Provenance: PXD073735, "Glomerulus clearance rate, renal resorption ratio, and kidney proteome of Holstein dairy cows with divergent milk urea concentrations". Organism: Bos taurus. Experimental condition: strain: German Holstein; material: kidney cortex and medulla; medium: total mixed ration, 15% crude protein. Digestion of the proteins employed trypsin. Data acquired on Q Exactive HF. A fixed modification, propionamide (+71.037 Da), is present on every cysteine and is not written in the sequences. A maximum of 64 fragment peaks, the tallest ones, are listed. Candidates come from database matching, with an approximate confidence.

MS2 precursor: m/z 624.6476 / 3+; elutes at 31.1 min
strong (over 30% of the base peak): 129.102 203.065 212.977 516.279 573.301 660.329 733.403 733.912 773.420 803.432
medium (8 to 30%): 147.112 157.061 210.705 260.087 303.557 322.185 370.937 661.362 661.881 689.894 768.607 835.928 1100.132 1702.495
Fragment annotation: 147.112 -> y(1), 516.279 -> y(6), 573.301 -> y(7), 660.329 -> y(8), 773.420 -> y(9), 689.894 -> y(15)^2, 733.403 -> y(16)^2, 203.065 -> b(2), 260.087 -> b(3), 129.102 -> y(1)-H2O
Potential peptides:
- SDGM(+15.99)SGPRPVVLSGPSGAGK, 0.90
Modified residues: oxidation on M4
Theoretical neutral mass: 1870.9207 Da
Explained intensity: 50%
Bond coverage: 9 of 19
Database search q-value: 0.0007
Measured neutral mass: 1870.921 Da
Cleavage: one end was not made by the enzyme